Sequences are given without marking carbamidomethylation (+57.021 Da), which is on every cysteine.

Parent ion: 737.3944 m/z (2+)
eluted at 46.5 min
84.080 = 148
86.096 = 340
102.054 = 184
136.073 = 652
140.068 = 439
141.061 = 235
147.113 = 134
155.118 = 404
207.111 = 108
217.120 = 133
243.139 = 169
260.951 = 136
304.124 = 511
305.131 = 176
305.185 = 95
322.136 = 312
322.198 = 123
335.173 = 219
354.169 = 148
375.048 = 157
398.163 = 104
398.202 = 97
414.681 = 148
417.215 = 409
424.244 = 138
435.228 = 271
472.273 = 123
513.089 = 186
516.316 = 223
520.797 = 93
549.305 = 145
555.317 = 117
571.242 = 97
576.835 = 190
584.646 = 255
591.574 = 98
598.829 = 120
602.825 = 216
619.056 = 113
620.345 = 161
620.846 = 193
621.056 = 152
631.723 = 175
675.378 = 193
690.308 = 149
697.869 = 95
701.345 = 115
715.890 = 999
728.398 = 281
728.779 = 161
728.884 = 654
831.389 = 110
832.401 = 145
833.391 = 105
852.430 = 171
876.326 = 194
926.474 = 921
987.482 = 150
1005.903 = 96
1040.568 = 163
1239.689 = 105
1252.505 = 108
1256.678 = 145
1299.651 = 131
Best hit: AYSLIGSEHGIK(carb)R (85%)
PTMs: carbamylation on K12; Formula: C64H104N20O20; Mass error: +0.5 ppm; Explained intensity: 42%; Backbone bonds with an ion: 6 of 12; Source protein: Large ribosomal subunit protein eL20 (rplX, I3R0W1); Protein's organism: Haloferax mediterranei; Order not shown by the fragments: A1-Y2, G6-H9, G10-K12
Annotation: y8 926.474, p-NH3^2 728.884, imm(Y) 136.073, b3-H2O 304.124, b4-H2O 417.215, imm(L/I) 86.096, b3 322.136, p-H2O^2 728.398, b4 435.228, y4 516.316, y11^2 isotope 620.846, y10^2 576.835, imm(E) 102.054, y7-NH3 852.430, y11^2 620.345, b12 1299.651, a2 207.111, y11 1239.689

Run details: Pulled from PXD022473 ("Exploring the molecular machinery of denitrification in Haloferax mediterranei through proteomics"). The material is from Haloferax mediterranei ATCC 33500. Sample conditions: strain: R-4 (ATCC 33500); material: membrane fraction (detergent micelles); genotype: wild type; treatment: anaerobic with 50 mM nitrate (denitrifying); time: 6 days anaerobic incubation; medium: 20% salt water with 0.5% yeast extract; extract: Triton X-100 solubilised membrane proteins; method: reversed-phase peptide LC, positive ESI QTOF, Auto MS/MS. The digest was prepared with trypsin. Acquired with CID fragmentation.